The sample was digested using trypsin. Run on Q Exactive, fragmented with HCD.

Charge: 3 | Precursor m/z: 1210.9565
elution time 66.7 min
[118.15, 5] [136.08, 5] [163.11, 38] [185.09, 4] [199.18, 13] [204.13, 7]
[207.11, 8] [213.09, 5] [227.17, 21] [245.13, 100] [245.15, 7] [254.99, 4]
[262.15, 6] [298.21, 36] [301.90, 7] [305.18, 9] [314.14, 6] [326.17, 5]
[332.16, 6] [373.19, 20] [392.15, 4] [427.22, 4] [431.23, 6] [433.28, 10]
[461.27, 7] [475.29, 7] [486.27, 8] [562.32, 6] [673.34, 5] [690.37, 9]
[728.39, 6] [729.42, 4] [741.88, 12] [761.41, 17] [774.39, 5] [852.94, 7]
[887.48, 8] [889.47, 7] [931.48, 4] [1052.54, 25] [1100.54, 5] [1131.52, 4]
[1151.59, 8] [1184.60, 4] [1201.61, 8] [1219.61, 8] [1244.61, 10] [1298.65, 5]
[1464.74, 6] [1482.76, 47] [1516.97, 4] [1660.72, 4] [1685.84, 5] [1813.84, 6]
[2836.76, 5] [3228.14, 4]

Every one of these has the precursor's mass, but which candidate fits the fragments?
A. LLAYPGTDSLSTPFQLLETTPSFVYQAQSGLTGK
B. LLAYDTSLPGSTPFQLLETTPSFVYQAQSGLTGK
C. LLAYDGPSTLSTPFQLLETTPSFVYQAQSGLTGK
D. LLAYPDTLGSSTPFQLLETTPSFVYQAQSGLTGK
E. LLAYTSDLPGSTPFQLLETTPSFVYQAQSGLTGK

Which one? D, LLAYPDTLGSSTPFQLLETTPSFVYQAQSGLTGK.

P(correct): 99%
Fragment assignments:
ion	m/z
immonium Y	136.08
int. PS	185.09
a2	199.18
y2	204.13
int. PD	213.09
b2	227.17
int. PF	245.13
b3	298.21
y3	305.18
int. AYP	332.16
int. PFQ	373.19
int. PDTL	427.22
int. PSFV	431.23
a4	433.28
b4	461.27
y5	475.29
int. PFQL	486.27
y6	562.32
b6	673.34
y7	690.37
y14^2	741.88
y8	761.41
b7	774.39
b8	887.48
y9	889.47
y10	1052.54
b11-H2O	1100.54
y11	1151.59
b12-H2O	1201.61
b12	1219.61
y12	1298.65
y14-H2O	1464.74
y14	1482.76